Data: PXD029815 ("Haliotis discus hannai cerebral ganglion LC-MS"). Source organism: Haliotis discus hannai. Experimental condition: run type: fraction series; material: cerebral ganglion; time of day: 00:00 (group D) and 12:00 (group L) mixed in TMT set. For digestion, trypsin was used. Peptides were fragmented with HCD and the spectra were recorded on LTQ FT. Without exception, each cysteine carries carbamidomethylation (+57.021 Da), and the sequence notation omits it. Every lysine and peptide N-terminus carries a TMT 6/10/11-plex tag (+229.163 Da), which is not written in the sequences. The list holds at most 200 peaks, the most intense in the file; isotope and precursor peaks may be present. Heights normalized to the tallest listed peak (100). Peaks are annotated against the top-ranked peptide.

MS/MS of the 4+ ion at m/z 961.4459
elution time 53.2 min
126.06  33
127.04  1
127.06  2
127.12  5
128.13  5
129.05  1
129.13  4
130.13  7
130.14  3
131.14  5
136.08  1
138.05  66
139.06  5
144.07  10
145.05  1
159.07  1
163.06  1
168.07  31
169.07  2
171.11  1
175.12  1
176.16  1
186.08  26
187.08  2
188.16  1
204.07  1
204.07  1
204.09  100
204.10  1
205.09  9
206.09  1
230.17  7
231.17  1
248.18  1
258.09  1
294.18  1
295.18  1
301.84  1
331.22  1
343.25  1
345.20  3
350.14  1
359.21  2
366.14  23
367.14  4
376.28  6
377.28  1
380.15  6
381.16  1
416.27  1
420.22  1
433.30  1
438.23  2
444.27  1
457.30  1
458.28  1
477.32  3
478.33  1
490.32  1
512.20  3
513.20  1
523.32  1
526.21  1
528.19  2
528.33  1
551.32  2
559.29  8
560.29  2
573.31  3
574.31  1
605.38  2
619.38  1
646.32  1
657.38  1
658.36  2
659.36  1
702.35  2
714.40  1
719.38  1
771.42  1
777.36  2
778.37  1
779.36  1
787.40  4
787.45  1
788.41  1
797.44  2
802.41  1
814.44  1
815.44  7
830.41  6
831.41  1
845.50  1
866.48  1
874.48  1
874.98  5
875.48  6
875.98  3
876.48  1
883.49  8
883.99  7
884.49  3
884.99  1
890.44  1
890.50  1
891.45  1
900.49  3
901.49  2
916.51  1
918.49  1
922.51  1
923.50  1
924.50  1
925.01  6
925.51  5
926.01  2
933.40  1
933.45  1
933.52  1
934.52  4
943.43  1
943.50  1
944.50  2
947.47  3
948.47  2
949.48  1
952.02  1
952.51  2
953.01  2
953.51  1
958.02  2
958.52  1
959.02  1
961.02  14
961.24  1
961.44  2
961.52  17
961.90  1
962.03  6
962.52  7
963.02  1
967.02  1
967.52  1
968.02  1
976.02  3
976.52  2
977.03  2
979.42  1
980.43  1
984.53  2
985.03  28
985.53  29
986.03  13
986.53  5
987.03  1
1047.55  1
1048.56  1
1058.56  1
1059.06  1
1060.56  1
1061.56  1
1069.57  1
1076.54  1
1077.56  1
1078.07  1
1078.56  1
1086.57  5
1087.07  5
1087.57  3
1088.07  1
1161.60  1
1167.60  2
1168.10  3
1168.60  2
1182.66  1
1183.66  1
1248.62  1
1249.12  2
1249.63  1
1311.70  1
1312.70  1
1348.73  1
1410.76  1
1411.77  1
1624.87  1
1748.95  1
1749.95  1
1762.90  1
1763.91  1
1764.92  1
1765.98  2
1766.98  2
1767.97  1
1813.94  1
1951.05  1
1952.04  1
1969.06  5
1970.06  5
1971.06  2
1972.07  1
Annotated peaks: 376.28 -> y1 +K; 477.32 -> y2 +T; 605.38 -> y3 +Q; 345.20 -> b1 +D; 444.27 -> b2 +V; 559.29 -> b3 +D; 658.36 -> b4 +V; 787.40 -> b5 +E; 900.49 -> b6 +L; 1047.55 -> b7 +F; 138.05 -> HexNAc fragment oxonium; 144.07 -> HexNAc fragment oxonium; 168.07 -> HexNAc-2H2O oxonium; 186.08 -> HexNAc-H2O oxonium; 204.09 -> HexNAc oxonium; 366.14 -> HexHexNAc oxonium; 512.20 -> HexHexNAcFuc oxonium; 528.19 -> Hex2HexNAc oxonium; 883.49 -> Y0(2+); 985.03 -> Y1(2+); 1086.57 -> Y2(2+); 1167.60 -> Y3(2+); 1248.62 -> Y4(2+); 1765.98 -> Y0; 1969.06 -> Y1; 230.17 -> intact tag; 127.12 -> tag reporter; 128.13 -> tag reporter; 129.13 -> tag reporter; 130.13 -> tag reporter; 130.14 -> tag reporter; 131.14 -> tag reporter; 139.06 -> HexNAc fragment oxonium iso1; 169.07 -> HexNAc-2H2O oxonium iso1; 187.08 -> HexNAc-H2O oxonium iso1; 205.09 -> HexNAc oxonium iso1; 206.09 -> HexNAc oxonium iso2; 231.17 -> intact tag iso1; 367.14 -> HexHexNAc oxonium iso1; 377.28 -> y1 iso1; 478.33 -> y2 iso1; 513.20 -> HexHexNAcFuc oxonium iso1; 560.29 -> b3 iso1; 659.36 -> b4 iso1; 788.41 -> b5 iso1; 883.99 -> Y0(2+) iso1; 884.49 -> Y0(2+) iso2; 884.99 -> Y0(2+) iso3; 901.49 -> b6 iso1; 985.53 -> Y1(2+) iso1; 986.03 -> Y1(2+) iso2; 986.53 -> Y1(2+) iso3; 1048.56 -> b7 iso1; 1087.07 -> Y2(2+) iso1; 1087.57 -> Y2(2+) iso2; 1088.07 -> Y2(2+) iso3; 1168.10 -> Y3(2+) iso1; 1168.60 -> Y3(2+) iso2; 1249.12 -> Y4(2+) iso1; 1249.63 -> Y4(2+) iso2; 1766.98 -> Y0 iso1; 1767.97 -> Y0 iso2; 1970.06 -> Y1 iso1; 1971.06 -> Y1 iso2; 1972.07 -> Y1 iso3
Top hit: DVDVELFNQTK plus an N-glycan near 2077 Da; its composition is open
Confidence in the match: 0.90